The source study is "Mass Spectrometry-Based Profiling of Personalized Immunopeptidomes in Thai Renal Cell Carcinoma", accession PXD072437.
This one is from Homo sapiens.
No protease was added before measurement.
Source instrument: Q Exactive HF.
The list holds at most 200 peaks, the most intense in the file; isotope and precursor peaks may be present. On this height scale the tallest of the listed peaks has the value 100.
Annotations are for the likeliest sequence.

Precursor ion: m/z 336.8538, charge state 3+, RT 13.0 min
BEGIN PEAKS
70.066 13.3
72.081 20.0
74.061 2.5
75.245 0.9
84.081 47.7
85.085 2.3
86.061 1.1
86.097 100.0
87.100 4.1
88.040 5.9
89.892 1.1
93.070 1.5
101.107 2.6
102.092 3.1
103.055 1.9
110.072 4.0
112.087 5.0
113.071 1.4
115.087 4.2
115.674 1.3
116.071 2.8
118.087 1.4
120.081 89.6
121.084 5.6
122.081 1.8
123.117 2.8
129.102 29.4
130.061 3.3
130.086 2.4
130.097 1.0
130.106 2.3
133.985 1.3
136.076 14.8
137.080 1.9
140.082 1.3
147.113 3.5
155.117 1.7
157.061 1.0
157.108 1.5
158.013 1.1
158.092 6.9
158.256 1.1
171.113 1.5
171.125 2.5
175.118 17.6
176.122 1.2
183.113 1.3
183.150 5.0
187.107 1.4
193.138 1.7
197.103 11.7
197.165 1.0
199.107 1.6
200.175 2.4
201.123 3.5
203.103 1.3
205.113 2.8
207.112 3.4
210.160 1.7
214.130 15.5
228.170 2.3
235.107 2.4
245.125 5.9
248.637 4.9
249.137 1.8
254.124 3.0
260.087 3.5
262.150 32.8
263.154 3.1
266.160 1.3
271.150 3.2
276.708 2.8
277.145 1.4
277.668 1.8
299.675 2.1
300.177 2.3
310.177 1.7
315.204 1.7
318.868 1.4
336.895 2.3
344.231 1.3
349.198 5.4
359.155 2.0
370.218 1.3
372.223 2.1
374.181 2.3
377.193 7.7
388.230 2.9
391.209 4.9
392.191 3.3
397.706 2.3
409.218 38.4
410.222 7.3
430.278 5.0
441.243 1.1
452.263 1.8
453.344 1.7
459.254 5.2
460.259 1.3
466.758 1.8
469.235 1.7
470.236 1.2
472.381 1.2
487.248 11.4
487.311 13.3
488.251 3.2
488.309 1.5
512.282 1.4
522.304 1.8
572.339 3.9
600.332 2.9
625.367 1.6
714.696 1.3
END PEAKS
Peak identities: 175.118 y1 +R, 262.150 y2 +S, 409.218 y3 +F, 205.113 y3^2, 522.304 y4 +I, 228.170 b2 +KV, 315.204 b3 +S, 372.223 b4 +G, 487.248 b5 +D, 600.332 b6 +I, 157.108 y1-H2O, 158.092 y1-NH3, 245.125 y2-NH3, 391.209 y3-H2O, 392.191 y3-NH3, 210.160 b2-H2O, 469.235 b5-H2O, 101.107 a1, 200.175 a2, 344.231 a4, 459.254 a5, 572.339 a6, 187.107 internal VS, 207.112 internal FS-CO, 235.107 internal FS, 260.087 internal SGD, 359.155 internal VSGD, 72.081 immonium V, 84.081 immonium K-NH3, 86.097 immonium L/I, 88.040 immonium D, 112.087 immonium R-NH3, 120.081 immonium F, 85.085 immonium K-NH3 13C, 87.100 immonium L/I 13C, 121.084 immonium F 13C, 176.122 y1 13C, 263.154 y2 13C, 410.222 y3 13C, 460.259 a5 13C, 488.251 b5 13C
Ranking:
* KVSGDIFSR | 0.99
Mods: none
Precursor error: -0.4 ppm
Explained intensity: 66%
Backbone bonds with an ion: 7 of 8
Measured neutral mass: 1007.540 Da
Stretches of unproven order: K1-V2